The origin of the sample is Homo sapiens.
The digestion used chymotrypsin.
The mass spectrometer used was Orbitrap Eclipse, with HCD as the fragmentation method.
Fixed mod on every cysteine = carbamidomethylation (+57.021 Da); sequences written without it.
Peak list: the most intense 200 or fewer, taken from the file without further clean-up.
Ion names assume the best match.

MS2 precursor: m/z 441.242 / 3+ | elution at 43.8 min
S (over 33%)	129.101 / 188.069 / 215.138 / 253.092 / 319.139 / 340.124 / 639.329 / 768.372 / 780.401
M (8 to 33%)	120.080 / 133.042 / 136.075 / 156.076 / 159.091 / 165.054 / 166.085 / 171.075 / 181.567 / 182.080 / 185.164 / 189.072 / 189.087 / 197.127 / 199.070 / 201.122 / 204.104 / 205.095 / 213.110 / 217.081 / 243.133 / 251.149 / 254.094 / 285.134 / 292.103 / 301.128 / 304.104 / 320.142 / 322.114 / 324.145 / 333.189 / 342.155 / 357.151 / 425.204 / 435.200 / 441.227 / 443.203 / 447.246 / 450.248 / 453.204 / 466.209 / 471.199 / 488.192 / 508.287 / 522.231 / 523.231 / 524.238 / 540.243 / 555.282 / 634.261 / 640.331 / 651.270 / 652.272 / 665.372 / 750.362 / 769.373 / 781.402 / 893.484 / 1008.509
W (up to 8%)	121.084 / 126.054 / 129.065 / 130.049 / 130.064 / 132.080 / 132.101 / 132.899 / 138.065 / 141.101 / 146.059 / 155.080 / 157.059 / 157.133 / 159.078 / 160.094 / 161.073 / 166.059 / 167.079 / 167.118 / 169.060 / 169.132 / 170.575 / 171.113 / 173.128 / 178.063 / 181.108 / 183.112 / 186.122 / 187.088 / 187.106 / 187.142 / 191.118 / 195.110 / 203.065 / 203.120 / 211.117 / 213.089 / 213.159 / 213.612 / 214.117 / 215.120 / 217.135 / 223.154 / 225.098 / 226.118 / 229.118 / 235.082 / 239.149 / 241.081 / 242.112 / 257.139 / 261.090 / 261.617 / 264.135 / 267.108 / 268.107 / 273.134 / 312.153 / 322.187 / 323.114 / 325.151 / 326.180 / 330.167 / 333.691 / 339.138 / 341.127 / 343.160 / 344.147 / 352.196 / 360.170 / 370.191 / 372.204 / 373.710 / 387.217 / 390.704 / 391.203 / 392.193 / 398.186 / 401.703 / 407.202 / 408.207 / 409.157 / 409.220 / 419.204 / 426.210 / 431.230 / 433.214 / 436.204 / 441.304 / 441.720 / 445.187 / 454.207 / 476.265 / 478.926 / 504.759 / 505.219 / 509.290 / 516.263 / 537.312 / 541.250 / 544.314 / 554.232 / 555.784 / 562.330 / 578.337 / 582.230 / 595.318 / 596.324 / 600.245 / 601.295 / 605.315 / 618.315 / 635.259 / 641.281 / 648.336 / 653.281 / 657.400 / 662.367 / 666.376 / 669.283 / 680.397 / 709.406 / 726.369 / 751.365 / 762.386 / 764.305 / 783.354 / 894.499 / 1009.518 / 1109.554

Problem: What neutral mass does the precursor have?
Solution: The neutral mass is 1320.704 Da, from (m/z − 1.00728) × 3.

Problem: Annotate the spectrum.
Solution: 166.085 -> y1; 322.187 -> y2; 450.248 -> y3; 578.337 -> y4; 665.372 -> y5; 333.189 -> y5 2+; 780.401 -> y6; 390.704 -> y6 2+; 893.484 -> y7; 447.246 -> y7 2+; 1008.509 -> y8; 504.759 -> y8 2+; 1109.554 -> y9; 555.282 -> y9 2+; 213.159 -> b2; 433.214 -> y3-NH3; 648.336 -> y5-NH3; 762.386 -> y6-H2O; 639.329 -> b6-H2O; 726.369 -> b7-H2O; 185.164 -> a2; 312.153 -> internal LTD-H2O; 330.167 -> internal LTD; 344.147 -> internal DID; 120.080 -> imm F; 121.084 -> imm F iso1; 333.691 -> y5 2+ iso1; 391.203 -> y6 2+ iso1; 555.784 -> y9 2+ iso1; 640.331 -> b6-H2O iso1; 666.376 -> y5 iso1; 781.402 -> y6 iso1; 1009.518 -> y8 iso1

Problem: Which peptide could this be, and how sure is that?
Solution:
1. VLTDIDSKQRF (near certain, 99%)